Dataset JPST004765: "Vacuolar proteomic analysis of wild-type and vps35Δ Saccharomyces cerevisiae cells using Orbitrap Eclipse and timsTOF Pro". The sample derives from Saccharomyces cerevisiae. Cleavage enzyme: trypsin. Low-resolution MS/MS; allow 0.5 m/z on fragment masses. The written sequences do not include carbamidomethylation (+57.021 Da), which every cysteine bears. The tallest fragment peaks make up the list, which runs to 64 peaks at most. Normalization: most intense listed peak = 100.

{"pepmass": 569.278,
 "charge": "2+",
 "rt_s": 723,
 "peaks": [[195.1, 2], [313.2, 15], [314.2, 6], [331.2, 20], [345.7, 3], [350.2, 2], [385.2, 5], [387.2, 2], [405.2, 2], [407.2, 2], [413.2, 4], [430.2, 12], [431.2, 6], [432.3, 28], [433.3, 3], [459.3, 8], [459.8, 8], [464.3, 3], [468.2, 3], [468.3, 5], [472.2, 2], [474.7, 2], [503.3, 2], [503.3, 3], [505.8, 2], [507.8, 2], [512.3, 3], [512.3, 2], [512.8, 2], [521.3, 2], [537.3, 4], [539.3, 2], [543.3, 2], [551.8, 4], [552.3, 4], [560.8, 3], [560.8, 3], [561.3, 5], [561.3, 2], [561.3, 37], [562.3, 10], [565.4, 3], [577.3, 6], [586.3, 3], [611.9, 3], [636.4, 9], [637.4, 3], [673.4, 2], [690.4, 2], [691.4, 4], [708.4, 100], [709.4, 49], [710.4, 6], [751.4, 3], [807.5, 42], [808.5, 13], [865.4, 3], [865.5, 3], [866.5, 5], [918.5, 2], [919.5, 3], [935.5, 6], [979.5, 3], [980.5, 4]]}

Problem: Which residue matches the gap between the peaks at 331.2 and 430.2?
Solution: The gap amounts to 99.0; the matching residue is valine (V) at residue mass 99.1.

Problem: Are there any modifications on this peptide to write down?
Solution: No reportable modification.

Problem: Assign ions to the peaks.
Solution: y4 at 432.3, y5 at 561.3, y6 at 708.4, y7 at 807.5, y8 at 935.5, y8 2+ at 468.3, b3 at 331.2, b4 at 430.2, b5 at 577.3, y5-H2O at 543.3, y6-H2O at 690.4, y6-NH3 at 691.4, y8-NH3 at 918.5, b3-H2O at 313.2, b4-NH3 at 413.2, y4 isotope at 433.3, y5 isotope at 562.3, y6 isotope at 709.4, y7 isotope at 808.5

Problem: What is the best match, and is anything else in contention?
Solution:
- DSQVFEGTVR | 99%

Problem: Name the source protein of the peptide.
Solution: Metal resistance protein YCF1 (YCF1, P39109), residues 1355 to 1364.

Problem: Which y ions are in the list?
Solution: y4, y5, y6, y7 and y8.

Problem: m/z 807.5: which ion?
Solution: The ion observed at m/z 807.5 is y7. It represents the last 7 residues (VFEGTVR), charge 1+.